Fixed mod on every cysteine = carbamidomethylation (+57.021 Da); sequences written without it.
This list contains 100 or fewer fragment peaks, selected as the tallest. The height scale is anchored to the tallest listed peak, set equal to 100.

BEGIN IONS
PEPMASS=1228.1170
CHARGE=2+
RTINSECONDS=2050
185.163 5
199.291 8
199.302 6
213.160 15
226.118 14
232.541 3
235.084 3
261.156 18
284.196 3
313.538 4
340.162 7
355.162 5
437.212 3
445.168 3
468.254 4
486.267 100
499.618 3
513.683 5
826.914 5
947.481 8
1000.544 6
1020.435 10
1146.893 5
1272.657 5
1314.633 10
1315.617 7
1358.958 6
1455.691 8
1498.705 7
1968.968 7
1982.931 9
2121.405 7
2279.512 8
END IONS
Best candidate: VIASTPAADKEEQDSNLTVPQNK (possible, 60%) / anything else (possible, 40%)
Ion assignments:
a2: 185.163
b2: 213.160
int PQ: 226.118
y2: 261.156
b3: 284.196
int PQN: 340.162
int PAAD: 355.162
int QDSN: 445.168
y4-18: 468.254
y4: 486.267
y9: 1000.544
b14: 1455.691

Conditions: Biological source: Schistosoma mansoni. Experimental condition: material: esophageal fragment; time: adult, 45 days after mouse infection. Proteolysis was carried out with trypsin.